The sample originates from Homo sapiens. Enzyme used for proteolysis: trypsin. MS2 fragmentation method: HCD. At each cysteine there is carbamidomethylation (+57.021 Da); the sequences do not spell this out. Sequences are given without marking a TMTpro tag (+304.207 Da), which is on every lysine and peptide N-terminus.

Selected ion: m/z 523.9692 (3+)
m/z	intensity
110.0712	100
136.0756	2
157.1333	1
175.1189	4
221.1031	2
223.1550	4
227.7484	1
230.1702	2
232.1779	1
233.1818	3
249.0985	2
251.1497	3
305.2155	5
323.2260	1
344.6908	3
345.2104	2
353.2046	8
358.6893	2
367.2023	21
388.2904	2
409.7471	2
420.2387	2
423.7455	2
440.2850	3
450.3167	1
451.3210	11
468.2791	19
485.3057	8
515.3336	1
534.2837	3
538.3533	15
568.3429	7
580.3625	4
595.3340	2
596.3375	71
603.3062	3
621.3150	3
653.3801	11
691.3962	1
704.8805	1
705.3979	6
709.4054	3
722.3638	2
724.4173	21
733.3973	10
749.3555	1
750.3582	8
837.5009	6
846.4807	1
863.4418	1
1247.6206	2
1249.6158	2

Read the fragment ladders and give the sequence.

The precursor at m/z 523.9692 with charge 3+ has a neutral mass of 1568.886 Da.

The y ions, taken from the C-terminus, build up from water plus a proton (19.018):
y1 451.3210: +432.3032 = K(+304.21)
y2 538.3533: +87.0323 = S
y3 653.3801: +115.0268 = D
y4 724.4173: +71.0372 = A
y5 837.5009: +113.0836 = L/I
What is left from the last y ion to MH+: 732.39 = a gap (residues unknown)

b fragments, read from the N-terminus, starting with one proton (1.007):
b1 468.2791: +467.2718 = Y with the terminal +304.21
b2 596.3375: +128.0584 = Q
b3 733.3973: +137.0598 = H
b4 846.4807: +113.0834 = L/I

The peptide that matches is YQHLADSK, with a calculated mass of 1568.881 Da. Telling L from I takes more than these masses.

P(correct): 0.99
Peak labels: 110.0712 is imm(H) | 136.0756 is imm(Y) | 223.1550 is internal HL-CO | 251.1497 is internal HL | 305.2155 is cleaved tag | 358.6893 is b3-NH3++ | 367.2023 is b3++ | 423.7455 is b4++ | 440.2850 is a1+ | 451.3210 is y1+ | 468.2791 is b1+ | 538.3533 is y2+ | 568.3429 is a2+ | 596.3375 is b2+ | 653.3801 is y3+ | 705.3979 is a3+ | 724.4173 is y4+ | 733.3973 is b3+ | 837.5009 is y5+ | 846.4807 is b4+